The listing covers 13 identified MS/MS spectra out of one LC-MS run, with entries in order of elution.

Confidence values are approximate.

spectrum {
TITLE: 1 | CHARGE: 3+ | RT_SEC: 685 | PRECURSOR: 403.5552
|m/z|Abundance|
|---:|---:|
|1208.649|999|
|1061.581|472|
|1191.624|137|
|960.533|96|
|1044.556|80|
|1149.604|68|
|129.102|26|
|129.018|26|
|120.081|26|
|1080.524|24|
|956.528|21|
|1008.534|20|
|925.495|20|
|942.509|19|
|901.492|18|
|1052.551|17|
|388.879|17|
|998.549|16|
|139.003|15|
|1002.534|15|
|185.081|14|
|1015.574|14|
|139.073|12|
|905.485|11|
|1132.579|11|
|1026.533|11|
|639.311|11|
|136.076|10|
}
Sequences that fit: {"RKRESERTF": "probable"}
Elemental formula: C50H85N19O16 | Calculated mass: 1207.6422 Da | Explained intensity: 50% | Protein match: Arginine/serine-rich protein PNISR (PNISR, Q8TF01) | Protein positions: 713-721
Annotation:
639.311,y5
1052.551,y8
942.509,b7
925.495,b7-NH3
1026.533,b8-NH3
1208.649,p
120.081,imm. F

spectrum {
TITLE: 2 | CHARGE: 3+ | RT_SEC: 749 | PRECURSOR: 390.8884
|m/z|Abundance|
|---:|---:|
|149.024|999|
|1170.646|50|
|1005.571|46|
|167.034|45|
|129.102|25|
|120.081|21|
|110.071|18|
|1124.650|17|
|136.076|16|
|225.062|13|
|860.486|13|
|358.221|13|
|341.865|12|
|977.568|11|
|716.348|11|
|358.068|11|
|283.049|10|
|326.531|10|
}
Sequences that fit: {"RKAVHREQF": "probable"}
Elemental formula: C51H83N19O13 | Calculated mass: 1169.6418 Da | Explained intensity: 12% | Protein match: Signal peptide, CUB and EGF-like domain-containing protein 2 (SCUBE2, Q9NQ36) | Protein positions: 593-601
Annotation:
716.348,y5
1005.571,b8
860.486,b7-NH3
1170.646,p
110.071,imm. H
120.081,imm. F

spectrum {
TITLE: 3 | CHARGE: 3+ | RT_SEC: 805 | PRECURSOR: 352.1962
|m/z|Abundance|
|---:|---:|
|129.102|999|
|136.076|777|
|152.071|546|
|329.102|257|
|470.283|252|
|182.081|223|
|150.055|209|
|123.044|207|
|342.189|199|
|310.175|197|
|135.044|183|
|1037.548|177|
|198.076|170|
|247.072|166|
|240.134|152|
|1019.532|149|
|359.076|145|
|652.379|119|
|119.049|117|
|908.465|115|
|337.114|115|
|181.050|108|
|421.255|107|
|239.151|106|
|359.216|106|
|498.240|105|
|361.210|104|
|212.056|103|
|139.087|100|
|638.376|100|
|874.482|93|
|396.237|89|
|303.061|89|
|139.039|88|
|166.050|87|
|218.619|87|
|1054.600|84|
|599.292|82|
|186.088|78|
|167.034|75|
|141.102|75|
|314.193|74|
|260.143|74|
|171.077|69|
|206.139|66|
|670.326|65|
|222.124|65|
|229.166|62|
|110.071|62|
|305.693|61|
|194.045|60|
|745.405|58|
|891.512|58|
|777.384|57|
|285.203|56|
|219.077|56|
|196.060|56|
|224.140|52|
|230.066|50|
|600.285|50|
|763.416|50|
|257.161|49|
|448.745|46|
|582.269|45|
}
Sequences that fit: {"KQKATGMKY": "secure"}
Elemental formula: C46H79N13O13S | Calculated mass: 1053.5641 Da | Explained intensity: 23% | Protein match: Phosphatidylinositol 3,4,5-trisphosphate 5-phosphatase 1 (INPP5D, Q92835) | Protein positions: 658-666
Annotation:
182.081,y1
310.175,y2
498.240,y4
599.292,y5
670.326,y6
257.161,b2
745.405,b7
908.465,y8-H2O
239.151,b2-H2O
240.134,b2-NH3
229.166,a2
136.076,imm. Y

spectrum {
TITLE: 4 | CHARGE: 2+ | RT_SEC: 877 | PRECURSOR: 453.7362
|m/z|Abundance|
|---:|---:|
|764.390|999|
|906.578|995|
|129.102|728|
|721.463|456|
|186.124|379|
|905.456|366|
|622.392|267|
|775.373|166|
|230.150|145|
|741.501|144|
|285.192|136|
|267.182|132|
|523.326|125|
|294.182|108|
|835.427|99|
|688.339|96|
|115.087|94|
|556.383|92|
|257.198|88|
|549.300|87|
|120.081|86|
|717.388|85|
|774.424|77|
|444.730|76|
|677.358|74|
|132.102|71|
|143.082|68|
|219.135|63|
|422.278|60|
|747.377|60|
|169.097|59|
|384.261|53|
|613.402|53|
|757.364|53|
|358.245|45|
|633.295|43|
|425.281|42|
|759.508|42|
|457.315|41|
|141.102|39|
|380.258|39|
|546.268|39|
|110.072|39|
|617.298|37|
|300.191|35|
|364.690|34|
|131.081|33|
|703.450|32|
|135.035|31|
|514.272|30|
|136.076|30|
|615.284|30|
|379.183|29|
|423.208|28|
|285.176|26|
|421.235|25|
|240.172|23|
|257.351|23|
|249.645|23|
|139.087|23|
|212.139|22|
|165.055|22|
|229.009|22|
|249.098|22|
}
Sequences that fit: {"AASQRSSSL": "secure"}
Elemental formula: C35H63N13O15 | Calculated mass: 905.4567 Da | Explained intensity: 27% | Protein match: Protein unc-13 homolog D (UNC13D, Q70J99) | Protein positions: 833-841
Annotation:
132.102,y1
219.135,y2
549.300,y5
677.358,y6
764.390,y7
835.427,y8
143.082,b2
514.272,b5
688.339,b7
775.373,b8
757.364,b8-H2O
379.183,b8-H2O(2+)
115.087,a2
747.377,a8
444.730,p-H2O(2+)
Probably mixed in: GKVVTKKF, charge 2, m/z 453.79; its peaks: b2 186.124, b3 285.192, y2 294.182, b4 384.261, y3 422.278, y4 523.326, b6 613.402, y5 622.392, y6 721.463, b7 741.501

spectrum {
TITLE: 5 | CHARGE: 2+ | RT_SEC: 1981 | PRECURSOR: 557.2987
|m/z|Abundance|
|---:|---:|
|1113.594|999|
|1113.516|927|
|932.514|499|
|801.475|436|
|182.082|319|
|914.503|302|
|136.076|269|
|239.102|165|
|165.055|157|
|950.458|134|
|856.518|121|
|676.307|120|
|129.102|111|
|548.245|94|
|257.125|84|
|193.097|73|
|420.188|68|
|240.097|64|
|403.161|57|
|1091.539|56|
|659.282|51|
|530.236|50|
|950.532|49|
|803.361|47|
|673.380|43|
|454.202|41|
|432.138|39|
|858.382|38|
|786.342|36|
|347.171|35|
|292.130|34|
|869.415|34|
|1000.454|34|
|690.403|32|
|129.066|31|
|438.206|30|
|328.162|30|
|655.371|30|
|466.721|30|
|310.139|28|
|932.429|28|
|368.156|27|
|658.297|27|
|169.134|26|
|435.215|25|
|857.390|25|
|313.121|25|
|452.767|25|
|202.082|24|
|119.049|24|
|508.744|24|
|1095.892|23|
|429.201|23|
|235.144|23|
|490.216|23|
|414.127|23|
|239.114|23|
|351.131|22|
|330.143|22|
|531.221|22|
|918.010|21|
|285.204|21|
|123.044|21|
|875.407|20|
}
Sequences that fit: {"RKPFGSKMY": "probable"}
Elemental formula: C51H80N14O12S | Calculated mass: 1112.5801 Da | Explained intensity: 47% | Protein match: CCR4-NOT transcription complex subunit 1 (CNOT1, A5YKK6) | Protein positions: 943-951
Annotation:
182.082,y1
313.121,y2
285.204,b2
673.380,b6
801.475,b7
932.514,b8
655.371,b6-H2O
914.503,b8-H2O
1113.594,p
292.130,int(FGS)
136.076,imm. Y
Probably mixed in: QQYQQQAGY, charge 2, m/z 557.25; its peaks: y2 239.102, b2 257.125, y3 310.139, b3 420.188, b4 548.245, b5 676.307, b7 875.407, b8 932.429

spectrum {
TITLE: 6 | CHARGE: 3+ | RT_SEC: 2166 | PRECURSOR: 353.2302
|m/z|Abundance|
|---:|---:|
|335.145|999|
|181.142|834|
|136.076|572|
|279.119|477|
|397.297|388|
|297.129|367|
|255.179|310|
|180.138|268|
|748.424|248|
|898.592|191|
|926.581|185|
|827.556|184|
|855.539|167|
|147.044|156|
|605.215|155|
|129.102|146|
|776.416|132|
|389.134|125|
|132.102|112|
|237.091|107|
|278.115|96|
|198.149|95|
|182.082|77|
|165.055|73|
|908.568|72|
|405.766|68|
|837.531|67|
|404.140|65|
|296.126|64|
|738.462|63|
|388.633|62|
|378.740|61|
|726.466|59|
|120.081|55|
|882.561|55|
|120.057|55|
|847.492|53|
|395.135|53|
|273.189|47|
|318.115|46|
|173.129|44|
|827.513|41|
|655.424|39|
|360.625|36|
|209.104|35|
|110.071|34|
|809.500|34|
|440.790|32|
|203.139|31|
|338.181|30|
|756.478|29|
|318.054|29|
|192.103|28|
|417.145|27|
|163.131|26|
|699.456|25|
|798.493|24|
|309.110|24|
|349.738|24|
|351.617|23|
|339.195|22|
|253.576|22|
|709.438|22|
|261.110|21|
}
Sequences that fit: {"KKRLETVAL": "secure"}
Elemental formula: C47H88N14O13 | Calculated mass: 1056.6655 Da | Explained intensity: 17% | Protein match: Microtubule-actin cross-linking factor 1, isoforms 1/2/3/4/5 (MACF1, Q9UPN3) | Protein positions: 4769-4777
Annotation:
132.102,y1
203.139,y2
129.102,b2(2+)
655.424,b5
756.478,b6
378.740,b6(2+)
855.539,b7
926.581,b8
198.149,b3-H2O(2+)
255.179,b4-NH3(2+)
738.462,b6-H2O
837.531,b7-H2O
908.568,b8-H2O

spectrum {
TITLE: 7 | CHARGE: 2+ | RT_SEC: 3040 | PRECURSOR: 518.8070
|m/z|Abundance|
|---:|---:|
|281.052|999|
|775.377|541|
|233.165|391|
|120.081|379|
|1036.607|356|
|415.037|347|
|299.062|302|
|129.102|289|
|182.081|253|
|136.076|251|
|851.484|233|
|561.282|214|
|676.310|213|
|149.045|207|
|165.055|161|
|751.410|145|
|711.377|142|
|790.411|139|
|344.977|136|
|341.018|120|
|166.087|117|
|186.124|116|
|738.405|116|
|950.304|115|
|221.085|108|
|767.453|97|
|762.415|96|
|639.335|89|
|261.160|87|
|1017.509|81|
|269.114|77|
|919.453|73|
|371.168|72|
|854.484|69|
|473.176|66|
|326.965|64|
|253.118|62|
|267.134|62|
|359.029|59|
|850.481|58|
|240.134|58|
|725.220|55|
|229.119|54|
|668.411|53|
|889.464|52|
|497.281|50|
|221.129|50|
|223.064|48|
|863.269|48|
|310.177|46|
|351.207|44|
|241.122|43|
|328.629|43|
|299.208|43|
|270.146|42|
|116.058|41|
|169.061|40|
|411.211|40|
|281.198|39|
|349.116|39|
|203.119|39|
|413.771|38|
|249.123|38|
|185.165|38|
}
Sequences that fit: {"GKLVSLEKY": "probable"}
Elemental formula: C48H81N11O14 | Calculated mass: 1035.5964 Da | Explained intensity: 18% | Protein match: Glutathione peroxidase 7 (GPX7, Q96SL4) | Protein positions: 35-43
Annotation:
182.081,y1
310.177,y2
639.335,y5
738.405,y6
851.484,y7
186.124,b2
299.208,b3
281.198,b3-H2O
1036.607,p
136.076,imm. Y
Probably mixed in: ANVVRNISY, charge 2, m/z 518.28; its peaks: y2 269.114, y6 751.410, b7 767.453, y7 850.481, b8 854.484

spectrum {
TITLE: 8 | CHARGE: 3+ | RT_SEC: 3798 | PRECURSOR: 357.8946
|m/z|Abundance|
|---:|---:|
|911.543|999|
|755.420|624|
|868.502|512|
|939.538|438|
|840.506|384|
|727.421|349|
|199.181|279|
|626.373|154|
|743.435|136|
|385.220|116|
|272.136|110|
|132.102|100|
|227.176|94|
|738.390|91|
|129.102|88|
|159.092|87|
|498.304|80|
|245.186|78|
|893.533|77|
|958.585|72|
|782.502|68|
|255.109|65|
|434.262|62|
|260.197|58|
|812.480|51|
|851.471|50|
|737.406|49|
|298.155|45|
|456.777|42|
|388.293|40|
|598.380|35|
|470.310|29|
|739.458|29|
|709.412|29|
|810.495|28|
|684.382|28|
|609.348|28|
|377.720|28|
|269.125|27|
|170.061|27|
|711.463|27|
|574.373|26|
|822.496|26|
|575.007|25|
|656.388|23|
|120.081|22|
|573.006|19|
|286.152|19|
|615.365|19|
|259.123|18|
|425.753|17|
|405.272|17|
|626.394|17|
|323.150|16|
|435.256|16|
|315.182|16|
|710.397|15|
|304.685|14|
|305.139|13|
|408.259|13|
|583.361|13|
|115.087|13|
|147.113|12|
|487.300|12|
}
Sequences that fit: {"DRLLWKKL": "probable"}
Elemental formula: C51H86N14O11 | Calculated mass: 1070.6600 Da | Explained intensity: 13% | Protein match: F-box only protein 32 (FBXO32, Q969P5) | Protein positions: 262-269
Annotation:
132.102,y1
260.197,y2
388.293,y3
574.373,y4
272.136,b2
385.220,b3
498.304,b4
684.382,b5
812.480,b6
470.310,y7-NH3(2+)
255.109,b2-NH3
656.388,a5
159.092,imm. W

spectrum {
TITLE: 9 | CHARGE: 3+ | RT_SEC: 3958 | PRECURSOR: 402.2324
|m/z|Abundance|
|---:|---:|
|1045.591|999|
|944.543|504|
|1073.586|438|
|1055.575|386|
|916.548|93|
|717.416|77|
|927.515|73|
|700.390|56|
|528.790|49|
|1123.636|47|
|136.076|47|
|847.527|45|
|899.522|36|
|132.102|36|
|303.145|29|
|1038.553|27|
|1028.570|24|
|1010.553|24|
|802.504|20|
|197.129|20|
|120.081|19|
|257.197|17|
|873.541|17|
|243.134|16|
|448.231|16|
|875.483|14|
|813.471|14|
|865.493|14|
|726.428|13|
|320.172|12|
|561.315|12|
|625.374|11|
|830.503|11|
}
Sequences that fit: {"YRQIRLNEL": "secure"}
Elemental formula: C53H89N17O15 | Calculated mass: 1203.6724 Da | Explained intensity: 88% | Protein match: Solute carrier family 12 member 2 (SLC12A2, P55011) | Protein positions: 1147-1155
Annotation:
132.102,y1
320.172,b2
448.231,b3
561.315,b4
717.416,b5
830.503,b6
944.543,b7
1073.586,b8
243.134,y2-H2O
303.145,b2-NH3
700.390,b5-NH3
813.471,b6-NH3
927.515,b7-NH3
1055.575,b8-H2O
802.504,a6
916.548,a7
1045.591,a8
136.076,imm. Y

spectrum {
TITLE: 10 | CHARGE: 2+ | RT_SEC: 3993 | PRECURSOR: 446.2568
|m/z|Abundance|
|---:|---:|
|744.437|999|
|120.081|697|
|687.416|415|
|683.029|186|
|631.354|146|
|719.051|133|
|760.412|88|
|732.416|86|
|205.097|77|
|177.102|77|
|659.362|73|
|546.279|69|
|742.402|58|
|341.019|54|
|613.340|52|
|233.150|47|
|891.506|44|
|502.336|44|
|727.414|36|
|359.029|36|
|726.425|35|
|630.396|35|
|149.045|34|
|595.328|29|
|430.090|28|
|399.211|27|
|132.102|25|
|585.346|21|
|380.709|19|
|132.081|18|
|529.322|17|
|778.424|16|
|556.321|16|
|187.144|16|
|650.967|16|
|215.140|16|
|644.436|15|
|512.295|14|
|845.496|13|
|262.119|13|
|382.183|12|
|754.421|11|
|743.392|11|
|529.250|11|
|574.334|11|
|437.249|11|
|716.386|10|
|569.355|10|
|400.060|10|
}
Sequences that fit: {"FGGQRLTL": "secure"}
Elemental formula: C40H66N12O11 | Calculated mass: 890.4974 Da | Explained intensity: 76% | Protein match: NF-kappa-B inhibitor alpha (NFKBIA, P25963) | Protein positions: 310-317
Annotation:
132.102,y1
233.150,y2
502.336,y4
630.396,y5
687.416,y6
744.437,y7
205.097,b2
262.119,b3
546.279,b5
659.362,b6
760.412,b7
380.709,b7(2+)
215.140,y2-H2O
726.425,y7-H2O
727.414,y7-NH3
529.250,b5-NH3
742.402,b7-H2O
177.102,a2
732.416,a7
437.249,p-H2O(2+)
891.506,p
399.211,int(GGQR)
120.081,imm. F

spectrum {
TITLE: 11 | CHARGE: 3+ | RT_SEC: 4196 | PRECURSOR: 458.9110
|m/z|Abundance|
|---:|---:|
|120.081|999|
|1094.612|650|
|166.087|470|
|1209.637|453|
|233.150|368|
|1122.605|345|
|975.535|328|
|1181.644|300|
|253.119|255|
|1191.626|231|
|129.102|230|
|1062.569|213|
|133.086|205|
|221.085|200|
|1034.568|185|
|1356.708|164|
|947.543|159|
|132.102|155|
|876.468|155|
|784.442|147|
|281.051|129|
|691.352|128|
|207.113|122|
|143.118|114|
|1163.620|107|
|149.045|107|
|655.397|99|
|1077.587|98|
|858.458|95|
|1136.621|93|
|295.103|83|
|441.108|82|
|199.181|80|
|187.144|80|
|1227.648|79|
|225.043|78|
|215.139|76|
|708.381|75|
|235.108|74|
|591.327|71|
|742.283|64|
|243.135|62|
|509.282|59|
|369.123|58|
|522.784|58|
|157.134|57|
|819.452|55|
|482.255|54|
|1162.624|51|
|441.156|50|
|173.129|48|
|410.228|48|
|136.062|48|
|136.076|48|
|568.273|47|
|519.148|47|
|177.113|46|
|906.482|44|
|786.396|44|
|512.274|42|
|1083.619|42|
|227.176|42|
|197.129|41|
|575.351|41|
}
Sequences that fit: {"RKFGSDKGVFSF": "secure"}
Elemental formula: C64H95N17O17 | Calculated mass: 1373.7092 Da | Explained intensity: 51% | Protein match: Docking protein 3 (DOK3, Q7L591) | Protein positions: 265-276
Annotation:
166.087,y1
253.119,y2
691.352,b6
819.452,b7
410.228,b7(2+)
876.468,b8
975.535,b9
1122.605,b10
1209.637,b11
235.108,y2-H2O
858.458,b8-H2O
1191.626,b11-H2O
947.543,a9
1094.612,a10
1181.644,a11
120.081,imm. F

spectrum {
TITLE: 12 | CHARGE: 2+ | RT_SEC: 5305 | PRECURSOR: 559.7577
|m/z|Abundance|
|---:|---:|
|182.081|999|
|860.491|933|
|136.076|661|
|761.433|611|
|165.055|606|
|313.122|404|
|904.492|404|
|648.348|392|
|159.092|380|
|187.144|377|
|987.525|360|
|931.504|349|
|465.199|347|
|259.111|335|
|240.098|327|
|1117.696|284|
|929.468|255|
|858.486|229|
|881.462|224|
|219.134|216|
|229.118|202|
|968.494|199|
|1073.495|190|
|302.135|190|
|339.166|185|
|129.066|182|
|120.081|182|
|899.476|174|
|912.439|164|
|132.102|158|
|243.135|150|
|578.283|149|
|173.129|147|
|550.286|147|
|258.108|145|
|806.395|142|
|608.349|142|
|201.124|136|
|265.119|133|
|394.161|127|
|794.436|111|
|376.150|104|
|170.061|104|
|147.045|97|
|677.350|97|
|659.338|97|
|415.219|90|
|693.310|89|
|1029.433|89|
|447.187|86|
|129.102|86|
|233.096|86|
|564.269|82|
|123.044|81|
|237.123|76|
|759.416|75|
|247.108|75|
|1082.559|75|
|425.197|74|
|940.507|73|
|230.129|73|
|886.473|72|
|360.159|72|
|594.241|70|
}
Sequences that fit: {"YTEAIVEMY": "secure"}
Elemental formula: C51H75N9O17S | Calculated mass: 1117.5002 Da | Explained intensity: 29% | Protein match: Myosin-14 (MYH14, Q7Z406) | Protein positions: 154-162
Annotation:
182.081,y1
313.122,y2
265.119,b2
394.161,b3
465.199,b4
578.283,b5
677.350,b6
806.395,b7
247.108,b2-H2O
376.150,b3-H2O
447.187,b4-H2O
659.338,b6-H2O
237.123,a2
550.286,a5
302.135,int(TEA)
360.159,int(VEM)
415.219,int(TEAI)
136.076,imm. Y

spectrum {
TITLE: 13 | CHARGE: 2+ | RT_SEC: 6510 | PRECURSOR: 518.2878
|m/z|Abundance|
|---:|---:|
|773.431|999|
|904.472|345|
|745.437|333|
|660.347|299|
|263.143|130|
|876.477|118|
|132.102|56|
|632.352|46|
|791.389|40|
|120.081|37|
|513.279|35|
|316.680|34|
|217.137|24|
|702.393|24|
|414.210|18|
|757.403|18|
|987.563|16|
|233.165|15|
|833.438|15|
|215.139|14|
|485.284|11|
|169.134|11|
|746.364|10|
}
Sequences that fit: {"AARDVFLML": "secure"}
Elemental formula: C47H78N12O12S | Calculated mass: 1034.5583 Da | Explained intensity: 92% | Protein match: Kinesin-like protein KIF2A (KIF2A, O00139) | Protein positions: 342-350
Annotation:
132.102,y1
263.143,y2
414.210,b4
513.279,b5
660.347,b6
773.431,b7
904.472,b8
485.284,a5
632.352,a6
745.437,a7
876.477,a8
120.081,imm. F

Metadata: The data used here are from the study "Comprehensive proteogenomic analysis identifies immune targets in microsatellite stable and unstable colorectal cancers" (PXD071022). The analysed material came from Homo sapiens. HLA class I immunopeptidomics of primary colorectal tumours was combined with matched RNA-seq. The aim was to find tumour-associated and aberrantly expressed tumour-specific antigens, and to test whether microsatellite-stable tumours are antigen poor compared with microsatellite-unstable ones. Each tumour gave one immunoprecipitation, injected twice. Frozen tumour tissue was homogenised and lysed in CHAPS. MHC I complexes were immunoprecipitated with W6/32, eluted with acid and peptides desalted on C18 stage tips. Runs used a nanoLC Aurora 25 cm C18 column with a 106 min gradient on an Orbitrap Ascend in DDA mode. Sample details: material: primary tumor tissue (colon); clinical group: colorectal adenocarcinoma; extract: HLA class I peptides (W6/32 immunoprecipitation). The workflow contained no protease digestion step. Spectra from Orbitrap Ascend.